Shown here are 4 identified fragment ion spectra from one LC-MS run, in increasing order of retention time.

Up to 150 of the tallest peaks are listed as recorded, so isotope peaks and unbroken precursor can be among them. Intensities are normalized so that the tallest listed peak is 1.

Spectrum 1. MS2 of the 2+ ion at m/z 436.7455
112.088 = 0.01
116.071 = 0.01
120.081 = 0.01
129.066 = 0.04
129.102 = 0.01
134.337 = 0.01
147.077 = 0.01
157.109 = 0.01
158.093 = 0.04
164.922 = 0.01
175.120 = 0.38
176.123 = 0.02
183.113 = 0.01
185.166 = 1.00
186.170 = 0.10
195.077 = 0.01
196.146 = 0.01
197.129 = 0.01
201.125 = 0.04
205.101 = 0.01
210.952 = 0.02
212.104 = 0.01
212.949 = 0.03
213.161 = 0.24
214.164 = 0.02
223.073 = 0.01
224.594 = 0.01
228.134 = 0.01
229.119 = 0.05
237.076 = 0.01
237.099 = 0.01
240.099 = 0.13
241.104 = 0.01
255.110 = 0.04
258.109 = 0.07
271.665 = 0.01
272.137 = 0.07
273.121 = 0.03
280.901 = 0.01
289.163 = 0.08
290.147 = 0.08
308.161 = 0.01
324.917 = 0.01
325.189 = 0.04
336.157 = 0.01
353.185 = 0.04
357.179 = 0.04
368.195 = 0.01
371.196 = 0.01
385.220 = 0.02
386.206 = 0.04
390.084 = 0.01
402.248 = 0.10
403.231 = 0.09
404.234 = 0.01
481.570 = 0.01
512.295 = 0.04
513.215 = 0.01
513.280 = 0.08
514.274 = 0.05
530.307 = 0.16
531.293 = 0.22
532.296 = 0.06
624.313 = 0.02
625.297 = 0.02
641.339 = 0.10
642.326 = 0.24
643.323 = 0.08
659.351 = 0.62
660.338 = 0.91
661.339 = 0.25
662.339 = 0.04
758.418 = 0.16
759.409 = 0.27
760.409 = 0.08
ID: IVEQIN[Deamidated]R
Conf.: 85%
Competing matches: IVEQ[Deamidated]INR (prob. 10%); IVEQINR at M+1 (prob. 5%)
Modified residues: deamidation on N6
Molecular formula: C37H65N11O13
Explained intensity: 73%
Species: Homo sapiens
Assigned peaks under the best match:
immonium R-NH3	112.088
y1-H2O+	157.109
y1-NH3+	158.093
y1+	175.120
y1+ 13C	176.123
a2+	185.166
a2+ 13C	186.170
internal VE-CO	201.125
b2+	213.161
b2+ 13C	214.164
internal VE	229.119
internal EQ-H2O	240.099
internal EQ-H2O 13C	241.104
internal EQ	258.109
y2-H2O+	272.137
y2-NH3+	273.121
y2+	290.147
internal VEQ	357.179
y6-H2O++	371.196
y3-H2O+	385.220
y3-NH3+	386.206
y3+	403.231
y3+ 13C	404.234
y4-H2O+	513.280
y4-NH3+	514.274
y4+	531.293
y4+ 13C	532.296
y5-H2O+	642.326
y5-H2O+ 13C	643.323
y5+	660.338
y5+ 13C	661.339
y5+ 13C2	662.339
y6+	759.409
y6+ 13C	760.409

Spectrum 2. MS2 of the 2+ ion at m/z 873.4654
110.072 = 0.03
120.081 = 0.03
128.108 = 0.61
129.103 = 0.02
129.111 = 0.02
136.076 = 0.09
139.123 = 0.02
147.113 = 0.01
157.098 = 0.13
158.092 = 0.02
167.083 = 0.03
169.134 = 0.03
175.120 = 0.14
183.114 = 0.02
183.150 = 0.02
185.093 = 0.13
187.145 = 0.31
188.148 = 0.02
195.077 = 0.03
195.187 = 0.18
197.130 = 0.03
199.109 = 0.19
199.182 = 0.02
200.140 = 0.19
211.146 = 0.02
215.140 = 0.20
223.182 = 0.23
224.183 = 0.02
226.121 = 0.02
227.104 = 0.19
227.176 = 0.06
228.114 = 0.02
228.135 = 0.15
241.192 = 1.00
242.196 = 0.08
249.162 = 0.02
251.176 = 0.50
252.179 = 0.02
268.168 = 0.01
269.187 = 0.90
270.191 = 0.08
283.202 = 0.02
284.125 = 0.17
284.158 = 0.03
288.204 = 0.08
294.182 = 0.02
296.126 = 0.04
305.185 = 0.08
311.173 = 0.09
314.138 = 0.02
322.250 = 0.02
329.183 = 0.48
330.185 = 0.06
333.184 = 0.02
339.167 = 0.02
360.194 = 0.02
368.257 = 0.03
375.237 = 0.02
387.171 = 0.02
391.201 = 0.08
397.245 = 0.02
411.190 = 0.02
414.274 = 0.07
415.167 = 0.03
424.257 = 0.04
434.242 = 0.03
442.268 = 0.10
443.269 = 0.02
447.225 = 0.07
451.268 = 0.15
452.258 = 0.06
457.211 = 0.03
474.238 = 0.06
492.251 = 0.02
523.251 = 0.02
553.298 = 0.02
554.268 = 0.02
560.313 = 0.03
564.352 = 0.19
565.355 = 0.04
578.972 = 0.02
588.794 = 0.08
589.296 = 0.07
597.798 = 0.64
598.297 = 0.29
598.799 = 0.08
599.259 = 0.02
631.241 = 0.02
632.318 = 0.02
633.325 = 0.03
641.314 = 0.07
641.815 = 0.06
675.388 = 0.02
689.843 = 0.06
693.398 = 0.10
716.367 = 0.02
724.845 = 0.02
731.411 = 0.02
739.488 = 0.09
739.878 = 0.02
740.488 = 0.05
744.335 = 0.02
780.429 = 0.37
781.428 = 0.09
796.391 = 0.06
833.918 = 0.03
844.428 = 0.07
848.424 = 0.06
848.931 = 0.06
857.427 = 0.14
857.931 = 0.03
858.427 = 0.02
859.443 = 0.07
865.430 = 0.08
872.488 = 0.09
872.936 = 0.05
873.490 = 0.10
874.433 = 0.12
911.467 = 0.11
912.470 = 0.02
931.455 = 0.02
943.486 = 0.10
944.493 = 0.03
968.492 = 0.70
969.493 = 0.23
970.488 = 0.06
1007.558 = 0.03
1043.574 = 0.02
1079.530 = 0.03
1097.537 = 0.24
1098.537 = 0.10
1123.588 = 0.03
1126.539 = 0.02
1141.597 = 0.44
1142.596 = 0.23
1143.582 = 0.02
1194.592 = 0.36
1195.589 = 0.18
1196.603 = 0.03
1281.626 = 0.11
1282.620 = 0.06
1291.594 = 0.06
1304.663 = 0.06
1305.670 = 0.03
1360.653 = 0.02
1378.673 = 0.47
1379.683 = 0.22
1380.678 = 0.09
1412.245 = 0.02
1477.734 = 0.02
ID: [Acetyl]-LLVPSPEGMSEIYLR
Conf.: 99%
Modified residues: acetylation on the N-terminus
Molecular formula: C79H128N18O24S
Explained intensity: 64%
Species: Homo sapiens
Assigned peaks:
a1+	128.108
a1+ 13C	129.111
immonium Y	136.076
internal PS-CO	157.098
y1-NH3+	158.092
internal PS-H2O	167.083
internal VP-CO	169.134
y1+	175.120
internal PS	185.093
internal VP	197.130
internal PE-CO	199.109
internal PE	227.104
a2+	241.192
a2+ 13C	242.196
b2-H2O+	251.176
b2-H2O+ 13C	252.179
b2+	269.187
b2+ 13C	270.191
internal PEG	284.125
y2+	288.204
internal SPE-H2O	296.126
internal SPE	314.138
b3+	368.257
internal LVPS	397.245
internal PSPE	411.190
internal PEGM	415.167
y3-NH3+	434.242
y3+	451.268
y4+	564.352
y4+ 13C	565.355
y10-H2O++	588.794
y10-H2O++ 13C	589.296
y10++	597.798
y10++ 13C	598.297
y10++ 13C2	598.799
internal PEGMSE	631.241
y11++	641.314
y11++ 13C	641.815
y5-H2O+	675.388
y12++	689.843
y5+	693.398
y6+	780.429
y6+ 13C	781.428
y7+	911.467
y7+ 13C	912.470
y8+	968.492
y8+ 13C	969.493
y9-H2O+	1079.530
y9+	1097.537
y9+ 13C	1098.537
y10+	1194.592
y10+ 13C	1195.589
y10+ 13C2	1196.603
y11+	1281.626
y11+ 13C	1282.620
y12-H2O+	1360.653
y12+	1378.673
y12+ 13C	1379.683
y12+ 13C2	1380.678
y13+	1477.734

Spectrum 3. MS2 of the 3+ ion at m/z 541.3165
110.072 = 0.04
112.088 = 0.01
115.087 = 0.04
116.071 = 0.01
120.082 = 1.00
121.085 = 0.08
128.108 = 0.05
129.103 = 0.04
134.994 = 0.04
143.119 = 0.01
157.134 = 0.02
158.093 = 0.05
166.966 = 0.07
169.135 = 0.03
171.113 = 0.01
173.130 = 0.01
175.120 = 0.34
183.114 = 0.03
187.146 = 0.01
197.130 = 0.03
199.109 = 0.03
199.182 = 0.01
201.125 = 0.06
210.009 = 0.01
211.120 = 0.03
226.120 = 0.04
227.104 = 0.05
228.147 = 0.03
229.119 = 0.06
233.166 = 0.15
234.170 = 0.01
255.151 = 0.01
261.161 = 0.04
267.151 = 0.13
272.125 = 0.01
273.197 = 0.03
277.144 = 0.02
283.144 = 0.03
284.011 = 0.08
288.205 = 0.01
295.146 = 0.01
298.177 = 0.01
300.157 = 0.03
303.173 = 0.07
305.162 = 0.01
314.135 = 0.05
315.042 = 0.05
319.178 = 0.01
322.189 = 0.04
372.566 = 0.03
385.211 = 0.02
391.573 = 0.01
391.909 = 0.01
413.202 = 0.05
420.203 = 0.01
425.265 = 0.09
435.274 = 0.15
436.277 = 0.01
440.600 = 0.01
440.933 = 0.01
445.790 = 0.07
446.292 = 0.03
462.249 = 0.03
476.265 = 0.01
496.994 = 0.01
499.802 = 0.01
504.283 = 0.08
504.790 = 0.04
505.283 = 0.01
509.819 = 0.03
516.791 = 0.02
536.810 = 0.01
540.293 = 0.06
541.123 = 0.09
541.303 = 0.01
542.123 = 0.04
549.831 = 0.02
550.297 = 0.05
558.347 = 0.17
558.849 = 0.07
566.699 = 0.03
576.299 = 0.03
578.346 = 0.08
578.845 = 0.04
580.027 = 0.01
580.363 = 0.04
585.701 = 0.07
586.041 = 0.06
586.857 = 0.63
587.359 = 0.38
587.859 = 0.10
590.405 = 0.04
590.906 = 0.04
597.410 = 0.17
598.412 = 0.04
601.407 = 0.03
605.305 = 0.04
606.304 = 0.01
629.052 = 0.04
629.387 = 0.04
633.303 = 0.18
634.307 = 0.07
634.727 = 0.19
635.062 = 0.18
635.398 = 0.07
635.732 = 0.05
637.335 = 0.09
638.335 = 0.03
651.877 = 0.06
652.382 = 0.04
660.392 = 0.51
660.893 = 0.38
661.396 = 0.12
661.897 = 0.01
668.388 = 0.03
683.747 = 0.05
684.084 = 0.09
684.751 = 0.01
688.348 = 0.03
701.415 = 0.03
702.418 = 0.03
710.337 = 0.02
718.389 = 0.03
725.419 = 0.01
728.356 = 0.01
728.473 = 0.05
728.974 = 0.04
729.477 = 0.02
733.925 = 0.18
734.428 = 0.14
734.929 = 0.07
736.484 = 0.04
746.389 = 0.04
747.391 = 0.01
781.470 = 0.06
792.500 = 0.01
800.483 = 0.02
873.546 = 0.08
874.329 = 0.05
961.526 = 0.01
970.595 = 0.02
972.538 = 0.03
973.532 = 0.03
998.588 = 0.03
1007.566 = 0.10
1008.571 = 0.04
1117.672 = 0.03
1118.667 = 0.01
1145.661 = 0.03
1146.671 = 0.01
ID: [Acetyl]-LFFGPQHRPVILR
Conf.: 99%
Modified residues: acetylation on the N-terminus
Molecular formula: C78H120N22O16
Explained intensity: 55%
Species: Homo sapiens
Assigned peaks:
immonium H	110.072
immonium R-NH3	112.088
immonium F	120.082
immonium F 13C	121.085
a1+	128.108
y1-NH3+	158.093
internal PV-CO	169.135
y1+	175.120
internal PV	197.130
internal PQ	226.120
internal FF-CO	267.151
y2+	288.205
internal FF	295.146
b2+	303.173
y10+++	391.573
y10+++ 13C	391.909
internal GPQH	420.203
y11+++	440.600
y11+++ 13C	440.933
y7++	445.790
y7++ 13C	446.292
y8++	509.819
y9-NH3++	549.831
y9++	558.347
y9++ 13C	558.849
y10-NH3++	578.346
y10-NH3++ 13C	578.845
y10++	586.857
y10++ 13C	587.359
y10++ 13C2	587.859
y5+	597.410
y5+ 13C	598.412
y11-NH3++	651.877
y11-NH3++ 13C	652.382
y11++	660.392
y11++ 13C	660.893
y11++ 13C2	661.396
y11++ 13C3	661.897
y12-NH3++	725.419
y12++	733.925
y12++ 13C	734.428
y12++ 13C2	734.929
y6-NH3+	736.484
y7-NH3+	873.546

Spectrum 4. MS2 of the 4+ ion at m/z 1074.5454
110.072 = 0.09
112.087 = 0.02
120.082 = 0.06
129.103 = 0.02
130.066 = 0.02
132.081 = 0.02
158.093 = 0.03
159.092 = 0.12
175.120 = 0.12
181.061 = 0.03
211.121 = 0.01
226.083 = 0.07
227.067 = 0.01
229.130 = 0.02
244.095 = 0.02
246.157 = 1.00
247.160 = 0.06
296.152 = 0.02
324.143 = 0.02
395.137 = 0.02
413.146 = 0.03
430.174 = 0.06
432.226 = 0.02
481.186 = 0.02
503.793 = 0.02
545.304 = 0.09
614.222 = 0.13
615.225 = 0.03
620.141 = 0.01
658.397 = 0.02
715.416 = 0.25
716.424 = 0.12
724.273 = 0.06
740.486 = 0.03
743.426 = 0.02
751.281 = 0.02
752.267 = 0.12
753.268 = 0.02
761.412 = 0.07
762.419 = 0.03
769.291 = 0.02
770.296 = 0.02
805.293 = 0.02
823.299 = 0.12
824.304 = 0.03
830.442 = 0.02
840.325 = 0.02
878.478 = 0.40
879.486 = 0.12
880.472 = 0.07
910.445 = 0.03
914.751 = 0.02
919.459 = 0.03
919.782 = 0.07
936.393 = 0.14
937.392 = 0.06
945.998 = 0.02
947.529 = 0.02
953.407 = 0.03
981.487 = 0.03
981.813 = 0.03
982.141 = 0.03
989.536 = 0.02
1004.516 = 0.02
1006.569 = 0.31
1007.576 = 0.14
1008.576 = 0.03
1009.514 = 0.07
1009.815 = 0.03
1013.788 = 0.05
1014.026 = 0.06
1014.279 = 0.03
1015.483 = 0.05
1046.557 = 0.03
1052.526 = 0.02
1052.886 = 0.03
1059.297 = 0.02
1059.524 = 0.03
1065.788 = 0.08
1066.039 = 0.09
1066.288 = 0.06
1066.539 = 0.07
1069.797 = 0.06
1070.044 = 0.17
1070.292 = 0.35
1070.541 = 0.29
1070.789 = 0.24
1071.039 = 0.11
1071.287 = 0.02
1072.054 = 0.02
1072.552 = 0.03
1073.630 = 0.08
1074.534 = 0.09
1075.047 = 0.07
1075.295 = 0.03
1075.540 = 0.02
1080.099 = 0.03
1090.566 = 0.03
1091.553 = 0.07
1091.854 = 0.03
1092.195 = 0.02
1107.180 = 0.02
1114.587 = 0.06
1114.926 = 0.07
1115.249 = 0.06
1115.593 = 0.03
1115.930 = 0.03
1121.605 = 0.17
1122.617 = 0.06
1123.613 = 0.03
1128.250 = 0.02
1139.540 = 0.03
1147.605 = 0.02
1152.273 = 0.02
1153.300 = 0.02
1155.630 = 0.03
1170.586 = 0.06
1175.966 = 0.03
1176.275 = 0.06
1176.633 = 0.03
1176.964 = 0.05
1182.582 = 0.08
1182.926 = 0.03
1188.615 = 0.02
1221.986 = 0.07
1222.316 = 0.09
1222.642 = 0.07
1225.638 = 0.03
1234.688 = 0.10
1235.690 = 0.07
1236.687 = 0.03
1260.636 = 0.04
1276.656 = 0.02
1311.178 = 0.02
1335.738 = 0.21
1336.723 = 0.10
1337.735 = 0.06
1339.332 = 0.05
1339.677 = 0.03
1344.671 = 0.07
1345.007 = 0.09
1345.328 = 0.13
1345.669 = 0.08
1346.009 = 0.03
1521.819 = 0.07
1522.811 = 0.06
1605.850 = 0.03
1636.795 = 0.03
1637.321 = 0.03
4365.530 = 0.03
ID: QDWSDHAIWWEQKRQWLLQTHWTLDKYGILADAR at M+1
Conf.: 90%
Modified residues: none
Molecular formula: C199H285N55O53
Explained intensity: 62%
Species: Homo sapiens
Assigned peaks:
immonium H	110.072
immonium R-NH3	112.087
y1-NH3+	158.093
immonium W	159.092
y1+	175.120
b2-H2O+	226.083
b2-NH3+	227.067
y2-NH3+	229.130
b2+	244.095
y2+	246.157
y2+ 13C	247.160
b3-NH3+	413.146
b3+	430.174
y4+	432.226
y9++	503.793
y5+	545.304
b5-H2O+	614.222
b5-H2O+ 13C	615.225
y6+	658.397
y7+	715.416
y7+ 13C	716.424
b6-H2O+	751.281
b6-NH3+	752.267
b6-NH3+ 13C	753.268
y13++	761.412
b6+	769.291
b6+ 13C	770.296
b7-NH3+	823.299
b7-NH3+ 13C	824.304
b7+	840.325
y8+	878.478
y8+ 13C	879.486
y15++	880.472
b8-NH3+	936.393
b8-NH3+ 13C	937.392
y23+++	947.529
b8+	953.407
y9-NH3+	989.536
y9+	1006.569
y9+ 13C	1007.576
y9+ 13C2	1008.576
precursor-H2O++++	1069.797
precursor-NH3++++	1070.044
precursor-NH3++++ 13C	1070.292
precursor-NH3++++ 13C2	1070.541
precursor-NH3++++ 13C3	1070.789
y26+++	1114.587
y26+++ 13C	1114.926
y10+	1121.605
y10+ 13C	1122.617
y10+ 13C2	1123.613
y27+++	1152.273
y28+++	1175.966
y11+	1234.688
y11+ 13C	1235.690
y11+ 13C2	1236.687
y12+	1335.738
y13+	1521.819
y13+ 13C	1522.811

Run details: The biological source of the sample is Homo sapiens. For digestion, trypsin was used. Fragmentation method: HCD.